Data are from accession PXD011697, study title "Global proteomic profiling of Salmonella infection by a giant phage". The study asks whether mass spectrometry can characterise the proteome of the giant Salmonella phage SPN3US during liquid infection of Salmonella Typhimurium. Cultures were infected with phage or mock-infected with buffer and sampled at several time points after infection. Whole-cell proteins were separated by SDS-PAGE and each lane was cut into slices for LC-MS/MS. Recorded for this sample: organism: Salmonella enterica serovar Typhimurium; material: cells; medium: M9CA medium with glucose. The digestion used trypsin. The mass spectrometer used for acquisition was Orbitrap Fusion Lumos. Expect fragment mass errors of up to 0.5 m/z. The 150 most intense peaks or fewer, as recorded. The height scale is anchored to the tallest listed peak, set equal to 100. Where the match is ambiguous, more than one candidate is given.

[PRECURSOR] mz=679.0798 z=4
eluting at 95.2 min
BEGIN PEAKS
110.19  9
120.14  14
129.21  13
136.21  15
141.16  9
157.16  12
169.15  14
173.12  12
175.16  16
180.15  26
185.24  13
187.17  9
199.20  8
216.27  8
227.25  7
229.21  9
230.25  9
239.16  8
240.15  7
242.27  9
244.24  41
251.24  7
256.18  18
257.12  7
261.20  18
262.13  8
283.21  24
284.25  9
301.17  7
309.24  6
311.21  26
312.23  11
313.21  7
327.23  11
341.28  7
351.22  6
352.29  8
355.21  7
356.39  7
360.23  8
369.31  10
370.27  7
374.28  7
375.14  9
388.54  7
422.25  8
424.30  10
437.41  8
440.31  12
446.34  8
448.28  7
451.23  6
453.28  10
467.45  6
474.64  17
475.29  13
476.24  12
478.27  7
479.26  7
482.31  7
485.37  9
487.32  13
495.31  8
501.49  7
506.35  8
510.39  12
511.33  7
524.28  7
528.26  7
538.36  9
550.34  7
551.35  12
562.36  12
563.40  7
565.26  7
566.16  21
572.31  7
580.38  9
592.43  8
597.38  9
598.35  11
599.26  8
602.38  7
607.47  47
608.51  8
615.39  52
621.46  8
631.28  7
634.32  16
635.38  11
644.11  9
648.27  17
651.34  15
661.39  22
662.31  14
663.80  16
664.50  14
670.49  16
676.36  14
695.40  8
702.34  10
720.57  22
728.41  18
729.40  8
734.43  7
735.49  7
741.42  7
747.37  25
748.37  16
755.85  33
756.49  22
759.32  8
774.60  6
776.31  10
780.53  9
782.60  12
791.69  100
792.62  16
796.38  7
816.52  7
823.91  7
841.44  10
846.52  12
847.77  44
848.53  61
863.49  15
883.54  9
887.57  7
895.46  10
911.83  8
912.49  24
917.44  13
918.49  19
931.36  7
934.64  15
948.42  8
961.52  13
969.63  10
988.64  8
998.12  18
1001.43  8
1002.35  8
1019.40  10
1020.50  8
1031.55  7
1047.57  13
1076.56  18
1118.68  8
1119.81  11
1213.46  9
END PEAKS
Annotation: 175.16 = y1; 312.23 = y2; 475.29 = y3; 562.36 = y4; 676.36 = y5; 747.37 = y6; 374.28 = y6++; 848.53 = y7; 961.52 = y8; 1076.56 = y9; 607.47 = y10++; 720.57 = y12++; 755.85 = y13++; 791.69 = y14++; 883.54 = y16++; 969.63 = y18++; 998.12 = y19++; 1119.81 = y22++; 261.20 = b2; 375.14 = b3; 648.27 = b6; 776.31 = b8; 948.42 = b10; 1019.40 = b11; 631.28 = b6-NH3; 702.34 = b7-NH3; 759.32 = b8-NH3; 931.36 = b10-NH3; 1001.43 = b11-H2O; 448.28 = a4; 110.19 = H immonium; 136.21 = Y immonium; 748.37 = y6 M+1
Potential peptides: {"IM[Oxidation]NTN[Deamidated]GAGDGALAALLHDITANSYHR": "95%"}
PTMs: oxidation on M2 and deamidation on N5
Chemical formula: C114H181N35O40S
Explained intensity: 31%
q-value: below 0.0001
Precursor neutral mass: 2712.290 Da
Order not fixed by the main ion series: I1-M2, N5-G6, D9-G10